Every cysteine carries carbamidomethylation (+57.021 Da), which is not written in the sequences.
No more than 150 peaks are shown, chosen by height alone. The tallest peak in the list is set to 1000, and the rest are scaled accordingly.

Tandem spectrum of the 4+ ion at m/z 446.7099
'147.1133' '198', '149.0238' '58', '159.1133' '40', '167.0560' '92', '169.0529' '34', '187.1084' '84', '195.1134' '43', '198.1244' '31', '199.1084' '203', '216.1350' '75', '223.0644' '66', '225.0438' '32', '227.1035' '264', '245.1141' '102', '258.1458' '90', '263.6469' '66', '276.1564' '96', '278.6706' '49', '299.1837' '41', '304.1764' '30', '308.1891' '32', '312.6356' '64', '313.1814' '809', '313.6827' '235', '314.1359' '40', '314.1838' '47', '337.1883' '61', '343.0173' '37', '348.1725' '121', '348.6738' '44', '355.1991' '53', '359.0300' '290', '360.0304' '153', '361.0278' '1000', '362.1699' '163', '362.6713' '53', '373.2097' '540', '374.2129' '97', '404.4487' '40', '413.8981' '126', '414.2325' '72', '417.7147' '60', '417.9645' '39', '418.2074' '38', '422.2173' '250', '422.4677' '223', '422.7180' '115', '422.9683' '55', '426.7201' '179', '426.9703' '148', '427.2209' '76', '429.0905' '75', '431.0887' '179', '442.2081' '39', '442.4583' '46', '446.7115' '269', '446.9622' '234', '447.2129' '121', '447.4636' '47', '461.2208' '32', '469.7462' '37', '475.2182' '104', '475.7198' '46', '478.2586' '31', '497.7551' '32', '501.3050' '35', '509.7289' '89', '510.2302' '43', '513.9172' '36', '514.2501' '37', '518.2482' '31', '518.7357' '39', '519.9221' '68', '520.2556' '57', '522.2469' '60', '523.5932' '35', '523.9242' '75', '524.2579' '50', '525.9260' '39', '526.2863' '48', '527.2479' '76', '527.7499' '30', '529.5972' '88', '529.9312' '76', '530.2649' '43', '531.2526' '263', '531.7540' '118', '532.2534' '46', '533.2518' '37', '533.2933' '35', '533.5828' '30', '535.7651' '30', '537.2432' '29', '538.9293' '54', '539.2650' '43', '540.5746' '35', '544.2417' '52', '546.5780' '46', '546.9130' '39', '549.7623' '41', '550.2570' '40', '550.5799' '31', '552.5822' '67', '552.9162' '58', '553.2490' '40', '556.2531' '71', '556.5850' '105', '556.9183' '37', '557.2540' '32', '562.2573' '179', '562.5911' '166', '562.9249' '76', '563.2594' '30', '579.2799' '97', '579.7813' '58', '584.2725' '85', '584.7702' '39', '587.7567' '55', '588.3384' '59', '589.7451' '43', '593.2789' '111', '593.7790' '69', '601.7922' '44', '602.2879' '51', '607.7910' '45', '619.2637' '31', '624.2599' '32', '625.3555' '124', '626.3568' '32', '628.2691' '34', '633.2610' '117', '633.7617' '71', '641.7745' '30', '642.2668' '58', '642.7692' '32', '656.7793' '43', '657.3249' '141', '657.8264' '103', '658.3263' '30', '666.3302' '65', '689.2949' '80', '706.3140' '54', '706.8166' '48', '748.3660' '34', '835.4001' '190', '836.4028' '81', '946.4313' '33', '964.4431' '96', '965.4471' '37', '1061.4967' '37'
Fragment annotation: {"147.1133": "y1 +K", "276.1564": "y2 +E", "373.2097": "y3 +P", "501.3050": "y4 +K", "588.3384": "y5 +S", "748.3660": "y6 +C", "835.4001": "y7 +S", "418.2074": "y7++", "964.4431": "y8 +E", "1061.4967": "y9 +P", "531.2526": "y9++", "562.2573": "y14+++", "187.1084": "b2 +VS", "278.6706": "b5++ +GRR", "362.1699": "b6++ +S[+79.9663]", "475.2182": "b8++ +PE", "518.7357": "b9++ +S", "642.2668": "b11++ +CS", "706.3140": "b12++ +K", "546.5780": "b14+++ +PE", "258.1458": "y2-H2O", "355.1991": "y3-H2O", "946.4313": "y8-H2O", "522.2469": "y9-H2O++", "625.3555": "b6-H3PO4", "313.1814": "b6-H3PO4++", "469.7462": "b9-H3PO4++", "509.7289": "b9-H2O++", "549.7623": "b10-H3PO4++", "589.7451": "b10-H2O++", "593.2789": "b11-H3PO4++", "633.2610": "b11-H2O++", "657.3249": "b12-H3PO4++", "159.1133": "a2", "216.1350": "a3", "422.2173": "precursor-H3PO4++++", "442.2081": "precursor-H2O++++", "442.4583": "precursor-NH3++++", "446.7115": "precursor++++", "199.1084": "internal PE-CO", "227.1035": "internal PE", "314.1359": "internal PES", "689.2949": "internal PESCSK", "313.6827": "b6-H3PO4++ isotope", "314.1838": "b6-H3PO4++ 2nd isotope", "362.6713": "b6++ isotope", "374.2129": "y3 isotope", "422.4677": "precursor-H3PO4++++ isotope", "422.7180": "precursor-H3PO4++++ 2nd isotope", "422.9683": "precursor-H3PO4++++ 3rd isotope", "446.9622": "precursor++++ isotope", "447.2129": "precursor++++ 2nd isotope", "447.4636": "precursor++++ 3rd isotope", "475.7198": "b8++ isotope", "510.2302": "b9-H2O++ isotope", "531.7540": "y9++ isotope", "532.2534": "y9++ 2nd isotope", "546.9130": "b14+++ isotope", "550.2570": "b10-H3PO4++ isotope", "562.5911": "y14+++ isotope", "562.9249": "y14+++ 2nd isotope", "563.2594": "y14+++ 3rd isotope", "593.7790": "b11-H3PO4++ isotope", "626.3568": "b6-H3PO4 isotope", "633.7617": "b11-H2O++ isotope", "642.7692": "b11++ isotope", "657.8264": "b12-H3PO4++ isotope", "658.3263": "b12-H3PO4++ 2nd isotope", "706.8166": "b12++ isotope", "836.4028": "y7 isotope", "965.4471": "y8 isotope"}
Plausible peptides:
#1 VSGRRS[+79.9663]PESCSKPEK, probability 0.85
#2 VS[+79.9663]GRRSPESCSKPEK, probability 0.10
PTMs: phosphorylation on S6
Calculated monoisotopic mass: 1782.8084 Da
Mass error: +1.2 ppm
Bond coverage: 12 of 14
Stretches of unproven order: G3-R5

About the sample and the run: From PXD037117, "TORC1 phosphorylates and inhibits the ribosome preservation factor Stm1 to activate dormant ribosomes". The study's record names Saccharomyces cerevisiae and Homo sapiens. Sample conditions: extract: phosphopeptides (Fe(III)-IMAC enrichment). Mass spectrometer used: Orbitrap Fusion Lumos.